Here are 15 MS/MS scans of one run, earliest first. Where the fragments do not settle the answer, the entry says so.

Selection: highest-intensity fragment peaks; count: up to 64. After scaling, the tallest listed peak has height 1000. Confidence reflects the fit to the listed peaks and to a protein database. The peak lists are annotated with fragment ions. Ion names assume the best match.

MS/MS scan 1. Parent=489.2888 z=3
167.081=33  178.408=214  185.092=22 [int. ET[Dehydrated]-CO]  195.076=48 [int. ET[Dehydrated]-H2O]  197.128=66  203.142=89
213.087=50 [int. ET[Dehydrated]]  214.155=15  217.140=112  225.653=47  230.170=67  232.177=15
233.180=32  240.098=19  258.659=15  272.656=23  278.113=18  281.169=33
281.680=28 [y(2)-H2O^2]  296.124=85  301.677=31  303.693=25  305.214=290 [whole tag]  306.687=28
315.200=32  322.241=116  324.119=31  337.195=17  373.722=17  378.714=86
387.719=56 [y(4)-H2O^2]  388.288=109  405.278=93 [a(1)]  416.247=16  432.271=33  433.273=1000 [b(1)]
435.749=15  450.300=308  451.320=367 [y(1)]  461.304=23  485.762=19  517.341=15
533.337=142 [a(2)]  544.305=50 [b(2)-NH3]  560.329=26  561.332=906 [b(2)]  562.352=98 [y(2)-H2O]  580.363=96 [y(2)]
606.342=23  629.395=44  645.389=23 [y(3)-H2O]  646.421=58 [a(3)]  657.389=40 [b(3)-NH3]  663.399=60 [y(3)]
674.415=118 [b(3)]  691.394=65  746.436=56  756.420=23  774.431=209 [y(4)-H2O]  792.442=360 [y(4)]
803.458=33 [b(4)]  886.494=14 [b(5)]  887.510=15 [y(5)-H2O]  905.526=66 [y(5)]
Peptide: [TMTpro]-QQLET[Dehydrated]EK[TMTpro] - 85%
Elemental formula: C52[13C]14H110N12[15N]4O20 | Residues whose order the peaks leave open: none

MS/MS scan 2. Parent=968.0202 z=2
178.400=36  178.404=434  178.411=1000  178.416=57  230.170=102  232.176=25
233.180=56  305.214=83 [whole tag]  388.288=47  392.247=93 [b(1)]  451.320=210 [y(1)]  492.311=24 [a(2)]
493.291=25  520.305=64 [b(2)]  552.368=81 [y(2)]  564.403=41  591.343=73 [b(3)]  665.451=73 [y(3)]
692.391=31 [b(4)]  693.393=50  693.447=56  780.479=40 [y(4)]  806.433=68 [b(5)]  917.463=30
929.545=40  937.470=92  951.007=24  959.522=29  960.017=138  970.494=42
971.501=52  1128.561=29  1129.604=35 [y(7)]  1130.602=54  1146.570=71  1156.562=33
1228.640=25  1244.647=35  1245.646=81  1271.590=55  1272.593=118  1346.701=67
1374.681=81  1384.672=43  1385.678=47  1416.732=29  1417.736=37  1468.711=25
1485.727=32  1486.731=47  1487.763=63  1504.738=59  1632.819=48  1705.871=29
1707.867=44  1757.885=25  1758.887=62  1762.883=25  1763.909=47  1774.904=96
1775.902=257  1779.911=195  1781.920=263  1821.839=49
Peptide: [TMTpro]-SQATNYGEDLTK[TMTpro] - 99%
Elemental formula: C71[13C]14H137N17[15N]4O29 | Residues whose order the peaks leave open: Y6-E8

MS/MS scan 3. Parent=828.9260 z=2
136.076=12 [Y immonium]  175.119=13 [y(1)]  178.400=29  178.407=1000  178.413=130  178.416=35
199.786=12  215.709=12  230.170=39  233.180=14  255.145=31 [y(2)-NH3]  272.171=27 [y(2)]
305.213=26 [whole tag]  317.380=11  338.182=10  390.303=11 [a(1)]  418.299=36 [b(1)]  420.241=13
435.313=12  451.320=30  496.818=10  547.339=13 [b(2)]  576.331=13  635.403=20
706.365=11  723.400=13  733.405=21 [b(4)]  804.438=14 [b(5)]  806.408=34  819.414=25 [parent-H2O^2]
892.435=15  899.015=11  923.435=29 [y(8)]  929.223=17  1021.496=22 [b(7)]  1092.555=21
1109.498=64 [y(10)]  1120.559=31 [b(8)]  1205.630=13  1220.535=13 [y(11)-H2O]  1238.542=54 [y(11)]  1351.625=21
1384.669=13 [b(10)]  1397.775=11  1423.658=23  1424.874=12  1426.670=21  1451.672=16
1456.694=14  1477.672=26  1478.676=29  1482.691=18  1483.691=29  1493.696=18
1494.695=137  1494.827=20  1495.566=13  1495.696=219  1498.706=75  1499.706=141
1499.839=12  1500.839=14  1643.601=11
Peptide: [TMTpro]-LEGEAC[Carbamidomethyl]GVYTPR with an M+1 precursor - 99%
Elemental formula: C65[13C]7H115N17[15N]2O23S | Residues whose order the peaks leave open: G3-E4, C6-G7, Y9-T10

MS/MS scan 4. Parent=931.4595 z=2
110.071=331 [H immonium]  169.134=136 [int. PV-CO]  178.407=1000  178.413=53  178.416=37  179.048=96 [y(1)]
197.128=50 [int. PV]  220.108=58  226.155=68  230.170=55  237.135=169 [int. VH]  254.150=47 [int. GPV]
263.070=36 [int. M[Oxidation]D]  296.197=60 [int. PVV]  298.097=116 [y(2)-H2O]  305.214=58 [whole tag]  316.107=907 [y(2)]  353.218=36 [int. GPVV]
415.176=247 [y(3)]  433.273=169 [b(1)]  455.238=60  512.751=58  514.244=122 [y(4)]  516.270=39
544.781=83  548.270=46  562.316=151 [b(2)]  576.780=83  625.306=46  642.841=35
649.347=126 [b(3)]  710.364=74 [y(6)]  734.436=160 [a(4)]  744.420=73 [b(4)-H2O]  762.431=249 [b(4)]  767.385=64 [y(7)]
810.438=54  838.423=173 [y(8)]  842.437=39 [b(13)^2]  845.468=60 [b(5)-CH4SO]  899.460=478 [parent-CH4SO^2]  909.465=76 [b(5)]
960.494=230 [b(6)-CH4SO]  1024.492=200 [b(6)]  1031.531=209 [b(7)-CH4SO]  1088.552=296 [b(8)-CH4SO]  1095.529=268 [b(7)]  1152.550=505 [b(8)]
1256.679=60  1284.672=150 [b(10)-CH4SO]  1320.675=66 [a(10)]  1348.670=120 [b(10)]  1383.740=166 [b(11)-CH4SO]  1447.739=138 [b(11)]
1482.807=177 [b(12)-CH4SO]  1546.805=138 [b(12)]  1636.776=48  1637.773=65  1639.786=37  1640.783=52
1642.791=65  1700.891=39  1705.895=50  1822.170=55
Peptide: [TMTpro]-QESIM[Oxidation]DAGPVVVHC[Carbamidomethyl] - 99%
Elemental formula: C72[13C]7H129N19[15N]2O26S2 | Residues whose order the peaks leave open: P9-V10

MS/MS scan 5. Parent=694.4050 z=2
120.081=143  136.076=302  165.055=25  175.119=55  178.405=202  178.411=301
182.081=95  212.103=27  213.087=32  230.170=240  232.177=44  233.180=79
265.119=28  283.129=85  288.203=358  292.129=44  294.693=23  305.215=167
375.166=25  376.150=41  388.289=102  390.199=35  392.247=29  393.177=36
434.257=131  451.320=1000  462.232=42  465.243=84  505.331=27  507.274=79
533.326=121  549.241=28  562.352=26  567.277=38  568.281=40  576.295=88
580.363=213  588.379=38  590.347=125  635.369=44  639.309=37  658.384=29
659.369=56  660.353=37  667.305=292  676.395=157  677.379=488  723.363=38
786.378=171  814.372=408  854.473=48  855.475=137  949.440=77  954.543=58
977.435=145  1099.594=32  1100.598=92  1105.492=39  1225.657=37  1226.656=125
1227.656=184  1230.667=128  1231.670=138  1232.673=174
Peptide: no peptide assigned

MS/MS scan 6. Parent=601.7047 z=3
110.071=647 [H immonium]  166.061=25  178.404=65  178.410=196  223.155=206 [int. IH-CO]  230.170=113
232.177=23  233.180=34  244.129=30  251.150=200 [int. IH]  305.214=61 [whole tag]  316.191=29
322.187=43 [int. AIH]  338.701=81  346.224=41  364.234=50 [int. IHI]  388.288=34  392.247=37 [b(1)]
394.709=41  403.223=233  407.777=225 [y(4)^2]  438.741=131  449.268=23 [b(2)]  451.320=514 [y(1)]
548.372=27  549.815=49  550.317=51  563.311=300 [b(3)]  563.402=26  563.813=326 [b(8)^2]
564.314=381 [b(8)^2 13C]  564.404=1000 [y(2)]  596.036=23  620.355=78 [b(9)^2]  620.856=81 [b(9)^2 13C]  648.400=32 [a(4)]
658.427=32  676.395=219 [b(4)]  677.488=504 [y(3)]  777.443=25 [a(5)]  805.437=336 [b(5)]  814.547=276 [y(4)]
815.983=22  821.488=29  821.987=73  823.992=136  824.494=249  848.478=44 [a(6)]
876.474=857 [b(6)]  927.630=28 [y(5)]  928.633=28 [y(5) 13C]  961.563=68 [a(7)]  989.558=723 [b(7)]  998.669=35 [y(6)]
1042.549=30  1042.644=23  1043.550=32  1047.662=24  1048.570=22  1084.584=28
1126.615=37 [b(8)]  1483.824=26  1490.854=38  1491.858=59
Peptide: [TMTpro]-SGNLEAIHIIK[TMTpro] - 99%
Elemental formula: C69[13C]14H141N17[15N]4O22 | Residues whose order the peaks leave open: none

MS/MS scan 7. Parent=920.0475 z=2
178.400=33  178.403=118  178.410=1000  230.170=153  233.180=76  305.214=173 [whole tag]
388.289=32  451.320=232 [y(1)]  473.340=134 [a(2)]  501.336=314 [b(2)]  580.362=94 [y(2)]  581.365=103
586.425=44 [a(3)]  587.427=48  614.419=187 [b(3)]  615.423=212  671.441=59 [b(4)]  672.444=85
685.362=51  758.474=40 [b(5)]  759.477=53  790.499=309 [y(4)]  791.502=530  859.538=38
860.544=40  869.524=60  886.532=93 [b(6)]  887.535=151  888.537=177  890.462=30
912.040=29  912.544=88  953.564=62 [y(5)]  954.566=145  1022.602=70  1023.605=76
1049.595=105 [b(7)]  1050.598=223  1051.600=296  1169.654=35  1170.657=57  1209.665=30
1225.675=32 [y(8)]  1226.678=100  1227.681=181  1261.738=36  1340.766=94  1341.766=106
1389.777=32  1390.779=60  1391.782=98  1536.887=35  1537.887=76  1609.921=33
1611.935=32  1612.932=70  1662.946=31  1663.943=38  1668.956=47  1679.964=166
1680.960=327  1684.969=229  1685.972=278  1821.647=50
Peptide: [TMTpro]-PVIGSQYPLEK[TMTpro] - 99%
Elemental formula: C73[13C]14H141N15[15N]4O23 | Residues whose order the peaks leave open: P1-V2, P8-L9

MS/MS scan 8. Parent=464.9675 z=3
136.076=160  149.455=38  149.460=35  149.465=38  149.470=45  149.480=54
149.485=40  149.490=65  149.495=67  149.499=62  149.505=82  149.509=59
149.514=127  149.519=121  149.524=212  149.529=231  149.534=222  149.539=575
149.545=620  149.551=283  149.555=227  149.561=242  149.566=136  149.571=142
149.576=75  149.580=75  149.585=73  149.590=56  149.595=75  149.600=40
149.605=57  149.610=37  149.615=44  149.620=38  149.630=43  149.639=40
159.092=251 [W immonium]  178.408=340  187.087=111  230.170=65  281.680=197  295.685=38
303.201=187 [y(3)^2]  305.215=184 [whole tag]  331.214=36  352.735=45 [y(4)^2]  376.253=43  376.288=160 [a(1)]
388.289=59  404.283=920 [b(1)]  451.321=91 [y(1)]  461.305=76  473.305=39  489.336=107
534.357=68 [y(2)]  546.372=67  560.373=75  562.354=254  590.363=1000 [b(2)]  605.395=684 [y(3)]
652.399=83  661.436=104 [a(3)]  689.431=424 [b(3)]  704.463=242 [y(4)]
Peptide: [TMTpro]-VWVVAT[Dehydrated]K[TMTpro] - 90%
Elemental formula: C55[13C]14H111N11[15N]4O14 | Residues whose order the peaks leave open: none

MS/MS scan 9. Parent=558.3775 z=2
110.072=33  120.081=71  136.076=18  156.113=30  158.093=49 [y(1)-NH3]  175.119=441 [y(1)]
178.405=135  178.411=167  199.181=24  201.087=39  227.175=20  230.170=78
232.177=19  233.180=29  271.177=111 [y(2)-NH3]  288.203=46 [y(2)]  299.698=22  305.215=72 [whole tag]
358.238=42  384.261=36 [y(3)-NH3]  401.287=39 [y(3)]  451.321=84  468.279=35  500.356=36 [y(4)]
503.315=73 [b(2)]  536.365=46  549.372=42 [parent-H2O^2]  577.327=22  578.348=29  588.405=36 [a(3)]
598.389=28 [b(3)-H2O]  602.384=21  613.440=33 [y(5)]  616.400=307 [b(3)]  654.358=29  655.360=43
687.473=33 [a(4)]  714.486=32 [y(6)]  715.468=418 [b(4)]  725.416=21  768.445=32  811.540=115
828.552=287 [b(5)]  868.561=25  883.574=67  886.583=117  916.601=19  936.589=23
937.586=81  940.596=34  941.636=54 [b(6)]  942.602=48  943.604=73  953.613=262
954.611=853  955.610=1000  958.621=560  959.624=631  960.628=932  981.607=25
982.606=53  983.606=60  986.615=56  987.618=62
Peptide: [TMTpro]-PTLVILR - 99%
Elemental formula: C46[13C]7H95N11[15N]2O12 | Residues whose order the peaks leave open: none

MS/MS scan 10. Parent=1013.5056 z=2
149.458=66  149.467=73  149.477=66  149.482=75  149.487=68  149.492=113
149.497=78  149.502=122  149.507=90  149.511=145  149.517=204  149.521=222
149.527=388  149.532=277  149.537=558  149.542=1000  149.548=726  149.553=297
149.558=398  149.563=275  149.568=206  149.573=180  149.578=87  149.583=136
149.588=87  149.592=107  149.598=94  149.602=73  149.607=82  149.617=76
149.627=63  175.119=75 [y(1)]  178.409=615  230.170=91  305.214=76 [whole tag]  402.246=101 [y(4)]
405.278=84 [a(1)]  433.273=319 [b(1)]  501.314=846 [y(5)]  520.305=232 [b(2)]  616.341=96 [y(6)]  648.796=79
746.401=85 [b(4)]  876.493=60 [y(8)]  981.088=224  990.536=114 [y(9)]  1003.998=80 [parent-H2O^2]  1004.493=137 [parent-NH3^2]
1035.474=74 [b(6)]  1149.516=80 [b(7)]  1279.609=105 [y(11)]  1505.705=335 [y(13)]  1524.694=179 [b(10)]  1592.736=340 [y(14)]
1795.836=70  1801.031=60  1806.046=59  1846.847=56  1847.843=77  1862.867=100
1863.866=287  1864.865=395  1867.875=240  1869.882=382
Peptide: [TMTpro]-QSPEC[Carbamidomethyl]ENFLDVGLGR with an M+1 precursor - 99%
Elemental formula: C80[13C]7H138N22[15N]2O29S | Residues whose order the peaks leave open: P3-E4, C5-E6, F8-L9, G12-G14

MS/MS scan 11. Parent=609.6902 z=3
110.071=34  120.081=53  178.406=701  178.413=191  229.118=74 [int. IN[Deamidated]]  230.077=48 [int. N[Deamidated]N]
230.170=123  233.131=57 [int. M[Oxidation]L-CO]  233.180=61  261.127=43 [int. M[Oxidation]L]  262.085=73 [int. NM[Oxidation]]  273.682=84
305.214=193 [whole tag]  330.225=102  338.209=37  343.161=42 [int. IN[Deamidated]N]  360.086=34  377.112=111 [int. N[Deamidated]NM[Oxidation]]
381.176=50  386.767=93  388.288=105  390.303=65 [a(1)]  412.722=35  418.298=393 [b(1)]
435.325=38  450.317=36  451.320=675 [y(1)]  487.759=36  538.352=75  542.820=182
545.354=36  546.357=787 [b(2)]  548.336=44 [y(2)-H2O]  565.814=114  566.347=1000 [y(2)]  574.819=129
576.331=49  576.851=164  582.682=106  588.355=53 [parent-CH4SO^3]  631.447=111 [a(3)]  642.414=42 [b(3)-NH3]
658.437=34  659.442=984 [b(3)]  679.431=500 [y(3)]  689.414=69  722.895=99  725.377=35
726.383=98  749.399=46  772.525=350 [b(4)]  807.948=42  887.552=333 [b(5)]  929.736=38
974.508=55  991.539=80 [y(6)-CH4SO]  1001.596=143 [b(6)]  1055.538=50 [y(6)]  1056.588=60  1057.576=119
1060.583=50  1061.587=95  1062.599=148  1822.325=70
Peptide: [TMTpro]-IQLIN[Deamidated]NM[Oxidation]LDK[TMTpro] - 98%
Elemental formula: C68[13C]14H141N15[15N]4O24S | Residues whose order the peaks leave open: none

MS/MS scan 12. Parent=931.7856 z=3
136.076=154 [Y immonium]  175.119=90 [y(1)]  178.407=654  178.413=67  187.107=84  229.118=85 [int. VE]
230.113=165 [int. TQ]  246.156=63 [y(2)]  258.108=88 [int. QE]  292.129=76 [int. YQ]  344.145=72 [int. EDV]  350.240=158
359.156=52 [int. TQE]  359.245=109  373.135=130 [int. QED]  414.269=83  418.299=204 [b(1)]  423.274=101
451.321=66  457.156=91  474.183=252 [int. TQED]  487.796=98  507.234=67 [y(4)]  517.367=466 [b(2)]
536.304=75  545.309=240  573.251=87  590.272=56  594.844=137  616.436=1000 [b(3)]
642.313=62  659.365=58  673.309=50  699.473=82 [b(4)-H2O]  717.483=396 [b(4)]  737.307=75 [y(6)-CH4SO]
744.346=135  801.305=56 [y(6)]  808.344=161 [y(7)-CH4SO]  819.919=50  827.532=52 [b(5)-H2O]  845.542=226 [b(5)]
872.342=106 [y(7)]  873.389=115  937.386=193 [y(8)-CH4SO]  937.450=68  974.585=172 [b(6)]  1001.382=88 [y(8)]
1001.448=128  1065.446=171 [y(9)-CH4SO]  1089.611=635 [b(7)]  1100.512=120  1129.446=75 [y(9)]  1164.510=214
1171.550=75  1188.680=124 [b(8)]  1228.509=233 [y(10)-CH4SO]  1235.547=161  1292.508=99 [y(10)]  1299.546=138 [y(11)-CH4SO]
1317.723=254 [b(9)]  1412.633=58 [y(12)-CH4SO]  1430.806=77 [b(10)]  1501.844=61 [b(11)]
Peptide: [TMTpro]-LVVTQEDVELAYQEAMM[Dioxidation]NM[Oxidation]AR - 50%; else [TMTpro]-LVVTQEDVELAYQEAM[Dioxidation]MNM[Oxidation]AR - 35%

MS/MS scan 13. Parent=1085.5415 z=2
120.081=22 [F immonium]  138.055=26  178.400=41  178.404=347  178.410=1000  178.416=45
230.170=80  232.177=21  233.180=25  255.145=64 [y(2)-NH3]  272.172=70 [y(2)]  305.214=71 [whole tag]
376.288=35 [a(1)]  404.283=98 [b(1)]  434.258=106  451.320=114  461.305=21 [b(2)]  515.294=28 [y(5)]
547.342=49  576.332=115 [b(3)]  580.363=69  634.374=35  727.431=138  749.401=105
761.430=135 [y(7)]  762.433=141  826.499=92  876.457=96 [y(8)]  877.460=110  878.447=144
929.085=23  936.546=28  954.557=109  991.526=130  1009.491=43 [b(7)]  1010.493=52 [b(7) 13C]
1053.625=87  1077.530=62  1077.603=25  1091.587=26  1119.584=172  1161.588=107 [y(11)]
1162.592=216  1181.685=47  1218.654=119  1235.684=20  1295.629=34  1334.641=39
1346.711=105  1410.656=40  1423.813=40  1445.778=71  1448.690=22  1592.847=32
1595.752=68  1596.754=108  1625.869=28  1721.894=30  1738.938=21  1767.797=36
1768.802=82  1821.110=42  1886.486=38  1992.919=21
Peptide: [TMTpro]-VGDFNGDGIDDFVSGVPR - 90%
Elemental formula: C89[13C]7H145N23[15N]2O32 | Residues whose order the peaks leave open: F4-D7, G8-D10, F12-V13, S14-V16, P17-R18

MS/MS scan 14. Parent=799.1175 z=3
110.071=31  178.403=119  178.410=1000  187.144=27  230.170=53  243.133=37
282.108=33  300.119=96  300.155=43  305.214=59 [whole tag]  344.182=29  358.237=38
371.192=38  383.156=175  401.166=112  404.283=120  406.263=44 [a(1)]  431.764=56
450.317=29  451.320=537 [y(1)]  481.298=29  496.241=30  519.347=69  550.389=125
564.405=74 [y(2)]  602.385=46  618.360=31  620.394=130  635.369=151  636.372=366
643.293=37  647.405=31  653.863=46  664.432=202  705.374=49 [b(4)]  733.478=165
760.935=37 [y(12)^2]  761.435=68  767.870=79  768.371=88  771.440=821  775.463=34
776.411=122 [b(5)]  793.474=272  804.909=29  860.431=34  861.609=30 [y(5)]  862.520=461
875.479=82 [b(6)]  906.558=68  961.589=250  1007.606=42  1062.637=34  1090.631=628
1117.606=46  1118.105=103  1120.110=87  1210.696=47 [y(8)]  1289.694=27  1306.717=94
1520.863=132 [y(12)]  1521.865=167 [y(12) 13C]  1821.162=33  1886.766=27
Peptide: [TMTpro]-EEAAAVPAAAPDDLALLK[TMTpro] plus a sodium ion in place of a proton (+21.982 Da), site not determined - 40%

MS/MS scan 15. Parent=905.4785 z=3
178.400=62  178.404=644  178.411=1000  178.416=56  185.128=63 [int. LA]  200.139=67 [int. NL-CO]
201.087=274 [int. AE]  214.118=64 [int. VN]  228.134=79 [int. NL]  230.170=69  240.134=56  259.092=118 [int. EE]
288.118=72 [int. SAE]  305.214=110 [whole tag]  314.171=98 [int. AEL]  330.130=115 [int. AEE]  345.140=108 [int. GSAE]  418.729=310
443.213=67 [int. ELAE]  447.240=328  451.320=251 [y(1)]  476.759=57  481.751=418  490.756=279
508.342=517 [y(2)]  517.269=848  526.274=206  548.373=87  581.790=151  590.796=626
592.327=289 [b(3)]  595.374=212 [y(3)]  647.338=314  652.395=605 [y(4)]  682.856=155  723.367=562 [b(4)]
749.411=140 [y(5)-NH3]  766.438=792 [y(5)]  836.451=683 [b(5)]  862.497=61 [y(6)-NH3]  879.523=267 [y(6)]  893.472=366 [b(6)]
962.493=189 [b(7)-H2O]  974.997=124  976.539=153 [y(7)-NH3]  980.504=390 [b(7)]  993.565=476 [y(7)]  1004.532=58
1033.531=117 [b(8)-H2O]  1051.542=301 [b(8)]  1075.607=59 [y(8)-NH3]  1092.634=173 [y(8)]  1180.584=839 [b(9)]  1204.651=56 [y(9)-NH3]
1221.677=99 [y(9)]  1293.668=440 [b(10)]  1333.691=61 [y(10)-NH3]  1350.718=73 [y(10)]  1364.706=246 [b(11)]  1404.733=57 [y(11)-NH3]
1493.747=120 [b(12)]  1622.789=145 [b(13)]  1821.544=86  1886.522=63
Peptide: [TMTpro]-TADMLGSAELAEEVNLNGSGK[TMTpro] - 99%
Elemental formula: C102[13C]14H194N26[15N]4O41S | Residues whose order the peaks leave open: T1-D3

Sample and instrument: Species sampled: Homo sapiens. HCT116 NP-40 lysates treated 30 min with 1 mM metabolite or water, heated 48-58 °C, soluble fraction pooled, SP3 trypsin/LysC digestion, TMTpro labelling, basic RP fractionation (12 fractions), nanoLC-MS/MS on Orbitrap Fusion Lumos, HCD MS2. Peptides were produced with trypsin as the protease. Data were collected with HCD fragmentation on Orbitrap Fusion Lumos.